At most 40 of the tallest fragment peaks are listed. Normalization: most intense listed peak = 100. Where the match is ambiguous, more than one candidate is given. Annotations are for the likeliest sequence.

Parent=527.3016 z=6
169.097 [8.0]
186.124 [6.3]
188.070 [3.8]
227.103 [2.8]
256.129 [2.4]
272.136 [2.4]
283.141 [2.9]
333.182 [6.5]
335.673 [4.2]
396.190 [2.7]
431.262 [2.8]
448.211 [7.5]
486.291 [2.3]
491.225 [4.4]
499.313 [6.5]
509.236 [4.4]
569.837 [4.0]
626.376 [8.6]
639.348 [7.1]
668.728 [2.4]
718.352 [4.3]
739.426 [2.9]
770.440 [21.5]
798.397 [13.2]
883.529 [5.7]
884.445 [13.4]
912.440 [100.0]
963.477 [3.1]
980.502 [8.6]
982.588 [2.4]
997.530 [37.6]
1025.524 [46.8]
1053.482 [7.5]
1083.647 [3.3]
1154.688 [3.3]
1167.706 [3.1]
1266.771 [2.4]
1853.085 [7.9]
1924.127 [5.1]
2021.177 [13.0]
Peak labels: y(4) 431.262 | y(7) 770.440 | y(8) 883.529 | y(9) 982.588 | y(11) 1167.706 | y(12) 1266.771 | y(19) 1853.085 | y(20) 1924.127 | y(21) 2021.177 | b(2) 272.136 | b(7)^2 335.673 | b(8) 798.397 | b(9) 912.440 | b(10) 1025.524 | b(9)-17^2 448.211 | a(9) 884.445 | a(10) 997.530 | internal PA 169.097 | internal GK 186.124 | internal PE 227.103 | internal PAS 256.129 | internal PELNGK 639.348
Sequences that fit:
* RDGRGAGQNIIPASTGAAKAVGKVIPELNGKL (probable)
Formula: C136H236N44O42 | Precursor mass error: -0.8 ppm | Share of listed intensity explained: 79% | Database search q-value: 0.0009 | Precursor neutral mass: 3157.766 Da

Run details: The specimen is from Caenorhabditis elegans. Sample details: strain: syp-4::ha(ie29); gfp::cosa-1(meIs8); genotype: HA-tagged SYP-4, GFP-tagged COSA-1; material: meiotic nuclei from germline; time: young adult (48 hours after L1); medium: peptone-enriched nematode growth medium with E. coli OP50; treatment: bait: anti-HA antibody (SYP-4::HA); extract: anti-HA immunoprecipitation, in-gel digestion. Cleaved with chymotrypsin.